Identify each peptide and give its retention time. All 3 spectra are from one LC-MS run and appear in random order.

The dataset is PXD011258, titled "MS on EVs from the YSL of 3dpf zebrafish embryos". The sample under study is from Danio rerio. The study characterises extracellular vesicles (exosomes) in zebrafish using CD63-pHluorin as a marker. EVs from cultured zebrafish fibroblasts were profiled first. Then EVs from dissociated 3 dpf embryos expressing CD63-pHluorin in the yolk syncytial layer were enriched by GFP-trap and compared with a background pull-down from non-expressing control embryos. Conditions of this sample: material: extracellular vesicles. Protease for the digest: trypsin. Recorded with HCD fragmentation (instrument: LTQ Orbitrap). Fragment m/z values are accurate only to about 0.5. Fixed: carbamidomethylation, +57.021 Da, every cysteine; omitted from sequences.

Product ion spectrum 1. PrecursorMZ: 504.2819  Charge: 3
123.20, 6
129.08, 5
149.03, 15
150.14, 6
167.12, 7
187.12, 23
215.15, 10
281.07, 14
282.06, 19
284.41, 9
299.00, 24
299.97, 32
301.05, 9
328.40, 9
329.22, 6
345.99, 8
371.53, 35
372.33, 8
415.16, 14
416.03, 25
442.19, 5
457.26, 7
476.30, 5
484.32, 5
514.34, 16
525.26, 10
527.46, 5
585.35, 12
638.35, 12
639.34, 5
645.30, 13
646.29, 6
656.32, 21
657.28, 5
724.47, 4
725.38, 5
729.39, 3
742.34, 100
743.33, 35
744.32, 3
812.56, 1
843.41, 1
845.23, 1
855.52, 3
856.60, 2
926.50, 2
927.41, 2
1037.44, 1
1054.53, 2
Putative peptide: TIIEQALPMVNGPK
Confidence in the match: high, 99%
Identified fragments: y1-H2O (129.08), a2 (187.12), b2 (215.15), y7(2+) (371.53), y4 (415.16), b4 (457.26), y5 (514.34), b5 (585.35), b6-H2O (638.35), y6 (645.30), y6+i (646.29), b6 (656.32), b6+i (657.28), y7-NH3 (725.38), y7 (742.34), y7+i (743.33), y8 (855.52), y8+i (856.60), y9 (926.50), y9+i (927.41), y10 (1054.53)
Recorded at 89.1 min

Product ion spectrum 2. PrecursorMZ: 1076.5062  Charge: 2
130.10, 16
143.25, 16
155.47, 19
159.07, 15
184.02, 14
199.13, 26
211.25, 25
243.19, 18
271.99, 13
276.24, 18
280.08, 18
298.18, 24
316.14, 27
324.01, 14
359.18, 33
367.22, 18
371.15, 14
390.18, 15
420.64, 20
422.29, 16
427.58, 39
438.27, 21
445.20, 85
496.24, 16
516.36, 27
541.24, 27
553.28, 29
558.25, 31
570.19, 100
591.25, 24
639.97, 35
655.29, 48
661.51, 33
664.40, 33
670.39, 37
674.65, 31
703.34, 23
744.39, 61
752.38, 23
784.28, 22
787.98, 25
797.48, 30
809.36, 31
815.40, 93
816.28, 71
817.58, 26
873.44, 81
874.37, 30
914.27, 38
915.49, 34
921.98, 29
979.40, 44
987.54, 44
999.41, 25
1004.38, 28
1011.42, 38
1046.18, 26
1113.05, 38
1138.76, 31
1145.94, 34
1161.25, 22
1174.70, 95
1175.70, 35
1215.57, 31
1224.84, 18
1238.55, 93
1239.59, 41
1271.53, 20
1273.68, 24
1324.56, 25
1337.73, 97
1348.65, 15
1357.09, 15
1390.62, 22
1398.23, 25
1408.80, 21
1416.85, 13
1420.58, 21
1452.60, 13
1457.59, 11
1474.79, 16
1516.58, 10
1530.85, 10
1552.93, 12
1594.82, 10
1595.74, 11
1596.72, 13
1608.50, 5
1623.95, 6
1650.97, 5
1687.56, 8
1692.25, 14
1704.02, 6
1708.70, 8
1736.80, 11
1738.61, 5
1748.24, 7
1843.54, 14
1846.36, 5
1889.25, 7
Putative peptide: (+42.01)-SSVEIDAAVYAMGM(+15.99)VPNPSR
Confidence in the match: fairly high, 85%
Identified fragments: b1 (130.10), b2-H2O (199.13), b3-H2O (298.18), b3 (316.14), y3 (359.18), b4 (445.20), b5-NH3 (541.24), y5-NH3 (553.28), b5 (558.25), y5 (570.19), b6-H2O (655.29), b7 (744.39), b8 (815.40), y8 (873.44), y8+i (874.37), y9 (1004.38), y11 (1238.55), y11+i (1239.59), y12 (1337.73), y13-H2O (1390.62), y13 (1408.80), y15 (1594.82), y15+i (1595.74)
Recorded at 111.9 min

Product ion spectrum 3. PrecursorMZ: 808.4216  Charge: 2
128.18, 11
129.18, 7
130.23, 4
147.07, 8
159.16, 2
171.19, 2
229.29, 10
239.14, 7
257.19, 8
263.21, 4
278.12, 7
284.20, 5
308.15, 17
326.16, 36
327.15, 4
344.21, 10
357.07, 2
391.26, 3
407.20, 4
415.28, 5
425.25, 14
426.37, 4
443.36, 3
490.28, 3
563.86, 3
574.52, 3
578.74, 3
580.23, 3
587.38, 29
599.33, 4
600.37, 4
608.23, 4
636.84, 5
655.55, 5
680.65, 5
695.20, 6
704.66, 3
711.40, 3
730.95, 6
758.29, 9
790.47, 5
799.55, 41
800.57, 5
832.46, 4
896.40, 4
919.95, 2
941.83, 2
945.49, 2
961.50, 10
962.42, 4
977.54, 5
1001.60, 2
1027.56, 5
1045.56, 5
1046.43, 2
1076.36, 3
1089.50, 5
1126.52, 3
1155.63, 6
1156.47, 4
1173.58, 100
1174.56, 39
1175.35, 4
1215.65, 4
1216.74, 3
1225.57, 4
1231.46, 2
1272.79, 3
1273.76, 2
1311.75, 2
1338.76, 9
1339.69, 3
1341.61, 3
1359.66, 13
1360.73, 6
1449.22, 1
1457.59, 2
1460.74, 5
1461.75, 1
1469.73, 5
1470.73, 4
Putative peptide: (+42.01)-LTSVPDEGREVLMK
Confidence in the match: fairly high, 85%
Identified fragments: a1 (128.18), y1 (147.07), a2 (229.29), b2-H2O (239.14), b2 (257.19), y2 (278.12), b3-H2O (326.16), b3 (344.21), y3 (391.26), a4 (415.28), b4-H2O (425.25), b4-H2O+i (426.37), b4 (443.36), y4 (490.28), y10(2+) (587.38), y11(2+) (636.84), y13(2+) (730.95), y6-NH3 (758.29), parent-H2O(2+) (799.55), y7 (832.46), y8 (961.50), y8+i (962.42), b10 (1126.52), y10-H2O (1155.63), y10 (1173.58), y10+i (1174.56), b11 (1225.57), y11 (1272.79), y11+i (1273.76), b12 (1338.76), b12+i (1339.69), y12-H2O (1341.61), y12 (1359.66), y12+i (1360.73), y13 (1460.74), y13+i (1461.75), b13 (1469.73), b13+i (1470.73)
Recorded at 76.2 min